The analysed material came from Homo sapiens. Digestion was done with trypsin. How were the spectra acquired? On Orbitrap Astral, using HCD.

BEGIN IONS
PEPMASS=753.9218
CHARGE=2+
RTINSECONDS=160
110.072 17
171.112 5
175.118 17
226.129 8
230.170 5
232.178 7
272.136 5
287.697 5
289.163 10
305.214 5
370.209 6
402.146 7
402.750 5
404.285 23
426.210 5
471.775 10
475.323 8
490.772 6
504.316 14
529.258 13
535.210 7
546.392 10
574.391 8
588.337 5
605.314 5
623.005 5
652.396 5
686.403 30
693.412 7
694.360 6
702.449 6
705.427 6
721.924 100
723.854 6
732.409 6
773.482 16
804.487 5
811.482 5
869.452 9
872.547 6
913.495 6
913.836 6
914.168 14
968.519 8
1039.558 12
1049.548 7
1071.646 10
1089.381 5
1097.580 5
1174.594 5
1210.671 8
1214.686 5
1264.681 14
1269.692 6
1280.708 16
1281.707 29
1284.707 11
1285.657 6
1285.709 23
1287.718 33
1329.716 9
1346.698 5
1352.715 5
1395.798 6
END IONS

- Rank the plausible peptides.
    [+304.2071]-VAVQAVQAM[+15.9949]NR 0.99

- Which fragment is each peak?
  m/z 175.118: y1
m/z 272.136: y2-NH3
m/z 289.163: y2
m/z 305.214: tag ion
m/z 404.285: b1
m/z 475.323: b2
m/z 546.392: a3
m/z 574.391: b3
m/z 702.449: b4
m/z 721.924: precursor-CH4SO^2+
m/z 773.482: b5
m/z 872.547: b6
m/z 1071.646: b8